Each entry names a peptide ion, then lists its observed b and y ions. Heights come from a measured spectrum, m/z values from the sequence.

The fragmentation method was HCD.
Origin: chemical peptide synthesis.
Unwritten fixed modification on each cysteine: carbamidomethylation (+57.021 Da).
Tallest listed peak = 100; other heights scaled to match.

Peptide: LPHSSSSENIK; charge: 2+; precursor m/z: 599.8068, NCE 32
(147.113 12) = y1
(211.144 5) = b2
(260.197 3) = y2
(348.203 8) = b3
(374.240 4) = y3
(435.235 2) = b4
(470.212 2) = b9++
(494.738 100) = y9++
(503.282 1) = y4
(526.754 1) = b10++
(543.265 42) = y10++
(590.314 2) = y5
(677.346 4) = y6
(696.331 1) = b7
(764.378 15) = y7
(825.374 3) = b8
(851.411 42) = y8
(939.417 8) = b9
(988.469 22) = y9
(1052.501 3) = b10
(1085.522 2) = y10

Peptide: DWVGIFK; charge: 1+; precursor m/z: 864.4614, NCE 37
(147.113 13) = y1
(294.181 59) = y2
(302.114 86) = b2
(401.182 28) = b3
(407.265 9) = y3
(458.203 100) = b4
(464.287 49) = y4
(563.355 21) = y5
(571.287 13) = b5
(749.434 12) = y6

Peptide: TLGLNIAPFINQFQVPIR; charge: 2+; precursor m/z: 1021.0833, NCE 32
(175.119 17) = y1
(215.139 25) = b2
(272.160 26) = b3
(288.203 1) = y2
(385.256 33) = y3
(484.324 6) = y4
(499.287 8) = b5
(612.372 11) = b6
(612.383 11) = y5
(679.883 4) = y11++
(683.409 3) = b7
(759.451 5) = y6
(887.510 6) = y7
(1001.553 15) = y8
(1114.637 6) = y9
(1261.705 5) = y10
(1358.758 100) = y11
(1429.784 42) = b13
(1429.795 42) = y12
(1542.879 8) = y13
(1656.911 9) = b15
(1656.922 9) = y14

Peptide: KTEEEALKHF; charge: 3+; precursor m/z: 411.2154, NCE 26
(166.086 33) = y1
(216.124 1) = y3++
(230.150 3) = b2
(272.666 7) = y4++
(303.145 27) = y2
(308.184 27) = y5++
(309.142 1) = b5++
(344.661 1) = b6++
(359.193 3) = b3
(372.706 10) = y6++
(401.203 1) = b7++
(431.240 17) = y3
(437.227 9) = y7++
(488.235 11) = b4
(501.748 17) = y8++
(533.780 16) = b9++
(544.324 17) = y4
(552.272 100) = y9++
(615.361 13) = y5
(617.278 11) = b5
(688.315 6) = b6
(744.404 5) = y6
(801.399 3) = b7
(873.446 9) = y7
(929.494 3) = b8
(1002.489 1) = y8

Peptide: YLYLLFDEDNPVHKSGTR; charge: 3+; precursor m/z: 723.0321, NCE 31
(175.119 7) = y1
(276.167 1) = y2
(277.155 100) = b2
(333.188 8) = y3
(343.191 4) = y6++
(420.220 25) = y4
(440.218 39) = b3
(441.251 10) = y8++
(498.273 19) = y9++
(548.315 24) = y5
(553.302 10) = b4
(555.786 8) = y10++
(620.307 16) = y11++
(666.386 2) = b5
(677.821 33) = y12++
(685.374 31) = y6
(751.355 90) = y13++
(784.442 6) = y7
(807.897 75) = y14++
(864.439 42) = y15++
(881.495 33) = y8
(945.971 46) = y16++
(946.465 57) = b16++
(995.538 14) = y9
(1002.513 5) = y17++
(1110.565 7) = y10
(1239.608 4) = y11
(1354.635 8) = y12
(1501.703 1) = y13

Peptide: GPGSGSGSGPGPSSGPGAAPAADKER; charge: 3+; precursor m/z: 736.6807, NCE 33
(155.081 11) = b2
(175.119 8) = y1
(212.103 8) = b3
(299.135 9) = b4
(304.162 2) = y2
(345.182 1) = y6++
(356.156 3) = b5
(393.709 36) = y7++
(429.227 9) = y8++
(432.257 14) = y3
(443.188 4) = b6
(464.746 1) = y9++
(500.210 2) = b7
(541.783 14) = y11++
(547.283 5) = y4
(570.294 7) = y12++
(587.242 3) = b8
(618.321 8) = y5
(644.263 3) = b9
(689.358 12) = y6
(705.852 5) = y15++
(734.363 1) = y16++
(741.316 3) = b10
(782.889 11) = y17++
(786.410 100) = y7
(798.338 4) = b11
(811.400 8) = y18++
(854.916 2) = y19++
(857.448 24) = y8
(883.427 6) = y20++
(895.390 2) = b12
(926.943 1) = y21++
(928.485 8) = y9
(955.454 6) = y22++
(982.422 4) = b13
(985.506 11) = y10
(1069.454 2) = b14
(1082.559 17) = y11
(1126.476 5) = b15
(1139.580 8) = y12
(1226.612 5) = y13
(1280.550 1) = b17
(1410.697 2) = y15
(1422.624 1) = b19

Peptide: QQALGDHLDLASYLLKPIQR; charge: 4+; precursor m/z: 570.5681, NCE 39
(175.119 9) = y1
(257.124 2) = b2
(257.161 6) = y4++
(303.178 4) = y2
(321.208 4) = y5++
(416.262 5) = y3
(434.292 1) = y7++
(513.314 100) = y4
(515.824 1) = y8++
(556.326 3) = y14+++
(559.340 4) = y9++
(594.859 5) = y10++
(641.409 34) = y5
(708.914 5) = y12++
(754.493 34) = y6
(765.456 2) = y13++
(867.577 11) = y7
(1030.641 4) = y8
(1117.673 5) = y9
(1188.710 1) = y10

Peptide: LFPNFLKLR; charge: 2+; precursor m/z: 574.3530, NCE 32
(175.119 29) = y1
(261.160 20) = b2
(288.203 9) = y2
(395.750 7) = y6++
(416.298 6) = y3
(444.277 100) = y7++
(517.811 15) = y8++
(529.382 8) = y4
(676.450 17) = y5
(790.493 16) = y6
(887.546 61) = y7

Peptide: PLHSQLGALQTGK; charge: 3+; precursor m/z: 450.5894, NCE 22
(147.113 3) = y1
(204.134 5) = y2
(211.144 2) = b2
(217.124 1) = y4++
(273.666 9) = y5++
(282.150 36) = b5++
(305.182 12) = y3
(309.184 7) = y6++
(337.695 9) = y7++
(338.692 38) = b6++
(348.203 4) = b3
(367.203 22) = b7++
(394.237 8) = y8++
(402.722 22) = b8++
(433.241 30) = y4
(435.235 5) = b4
(458.267 1) = y9++
(459.264 8) = b9++
(501.783 2) = y10++
(523.293 4) = b10++
(546.325 39) = y5
(563.294 39) = b5
(570.312 5) = y11++
(573.817 2) = b11++
(617.362 32) = y6
(626.854 8) = y12++
(674.383 100) = y7
(676.378 13) = b6
(733.399 10) = b7
(787.467 14) = y8
(804.436 15) = b8
(917.520 2) = b9

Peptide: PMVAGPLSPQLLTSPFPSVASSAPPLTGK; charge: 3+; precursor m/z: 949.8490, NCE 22
(204.134 17) = y2
(305.182 13) = y3
(399.206 10) = b4
(456.228 8) = b5
(606.335 87) = y13++
(612.372 100) = y6
(666.364 20) = b7
(683.409 22) = y7
(728.396 66) = y15++
(753.396 50) = b8
(770.441 11) = y8
(771.912 17) = y16++
(822.436 12) = y17++
(857.473 30) = y9
(928.510 50) = y10
(935.520 11) = y19++
(1048.075 14) = y21++
(1091.591 19) = y22++
(1091.592 19) = b11
(1204.676 20) = b12
(1211.663 42) = y13
(1305.724 14) = b13
(1392.755 20) = b14
(1455.784 31) = y15
(1636.877 18) = b16

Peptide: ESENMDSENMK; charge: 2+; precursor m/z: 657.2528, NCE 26
(147.113 13) = y1
(217.082 10) = b2
(278.153 12) = y2
(392.196 11) = y3
(460.167 3) = b4
(521.239 14) = y4
(549.216 4) = y9++
(608.271 50) = y5
(723.298 100) = y6
(854.338 47) = y7
(968.381 40) = y8
(1097.424 18) = y9

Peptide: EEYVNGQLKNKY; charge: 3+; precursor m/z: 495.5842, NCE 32
(182.081 47) = y1
(259.092 17) = b2
(310.176 13) = y2
(424.219 17) = y3
(425.743 35) = y7++
(482.764 100) = y8++
(532.298 52) = y9++
(552.314 26) = y4
(613.830 17) = y10++
(665.398 27) = y5
(793.457 5) = y6
(850.478 24) = y7
(964.521 37) = y8
(1063.589 7) = y9

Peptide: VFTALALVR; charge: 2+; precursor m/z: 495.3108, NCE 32
(175.119 7) = y1
(247.144 21) = b2
(274.187 3) = y2
(286.200 1) = y5++
(321.719 1) = y6++
(348.192 5) = b3
(372.242 1) = y7++
(387.271 7) = y3
(419.229 1) = b4
(445.777 1) = y8++
(458.309 25) = y4
(532.313 1) = b5
(571.393 30) = y5
(603.350 1) = b6
(642.430 29) = y6
(743.477 100) = y7
(890.546 14) = y8

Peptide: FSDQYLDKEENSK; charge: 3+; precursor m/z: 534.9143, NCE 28
(147.113 5) = y1
(234.145 3) = y2
(348.188 2) = y3
(350.135 1) = b3
(367.688 3) = y6++
(425.201 3) = y7++
(477.230 5) = y4
(481.743 3) = y8++
(563.275 9) = y9++
(606.273 3) = y5
(627.304 10) = y10++
(684.818 59) = y11++
(728.334 100) = y12++
(734.368 4) = y6
(849.395 5) = y7
(962.479 4) = y8
(1125.542 2) = y9